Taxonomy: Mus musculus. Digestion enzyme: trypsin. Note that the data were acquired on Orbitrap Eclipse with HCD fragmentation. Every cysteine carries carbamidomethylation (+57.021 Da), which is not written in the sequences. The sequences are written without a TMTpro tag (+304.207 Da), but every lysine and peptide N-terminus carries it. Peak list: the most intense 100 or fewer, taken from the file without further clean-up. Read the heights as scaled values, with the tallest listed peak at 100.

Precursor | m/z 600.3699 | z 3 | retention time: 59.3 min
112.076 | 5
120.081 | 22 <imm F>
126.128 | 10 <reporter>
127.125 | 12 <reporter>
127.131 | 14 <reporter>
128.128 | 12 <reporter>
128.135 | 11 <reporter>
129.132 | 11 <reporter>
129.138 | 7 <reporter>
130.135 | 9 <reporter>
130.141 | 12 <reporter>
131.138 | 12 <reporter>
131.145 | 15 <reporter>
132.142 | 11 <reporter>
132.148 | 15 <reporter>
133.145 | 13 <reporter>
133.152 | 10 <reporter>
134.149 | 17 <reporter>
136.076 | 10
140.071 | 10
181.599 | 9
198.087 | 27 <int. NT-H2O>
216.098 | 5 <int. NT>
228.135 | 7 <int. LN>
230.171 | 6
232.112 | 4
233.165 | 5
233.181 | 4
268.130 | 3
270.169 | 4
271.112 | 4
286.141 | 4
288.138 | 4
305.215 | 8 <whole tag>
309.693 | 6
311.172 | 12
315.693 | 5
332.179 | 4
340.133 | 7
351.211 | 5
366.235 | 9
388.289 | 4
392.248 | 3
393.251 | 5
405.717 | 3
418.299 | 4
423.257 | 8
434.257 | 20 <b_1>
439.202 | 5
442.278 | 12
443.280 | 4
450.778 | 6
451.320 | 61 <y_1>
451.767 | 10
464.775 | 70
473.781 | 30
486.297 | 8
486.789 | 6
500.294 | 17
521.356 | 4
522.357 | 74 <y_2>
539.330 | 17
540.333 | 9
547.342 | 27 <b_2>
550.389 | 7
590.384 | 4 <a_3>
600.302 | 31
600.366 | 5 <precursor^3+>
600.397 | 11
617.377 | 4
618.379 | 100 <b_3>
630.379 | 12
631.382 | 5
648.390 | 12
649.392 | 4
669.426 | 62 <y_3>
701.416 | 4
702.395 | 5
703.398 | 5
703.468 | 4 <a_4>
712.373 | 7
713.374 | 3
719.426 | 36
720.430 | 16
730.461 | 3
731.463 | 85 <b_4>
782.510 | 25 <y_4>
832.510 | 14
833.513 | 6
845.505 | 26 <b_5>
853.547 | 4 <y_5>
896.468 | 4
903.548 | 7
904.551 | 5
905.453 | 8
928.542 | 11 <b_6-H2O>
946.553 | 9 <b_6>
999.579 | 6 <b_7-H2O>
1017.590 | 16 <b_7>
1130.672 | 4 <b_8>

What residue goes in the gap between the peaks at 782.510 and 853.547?
The interval measures 71.037 and matches alanine (A), residue mass 71.037.

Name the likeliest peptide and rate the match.
ELALNTALFAK
Confidence: firm
Other possibilities: none

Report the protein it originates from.
Sorting nexin-1 (Snx1, Q9WV80), residues 339 to 349.

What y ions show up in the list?
y1, y2, y3, y4 and y5.

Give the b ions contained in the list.
b1, b2, b3, b4, b5, b6, b7 and b8.

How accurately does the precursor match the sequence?
From the calculated m/z, 600.3689, an error of +1.6 ppm follows.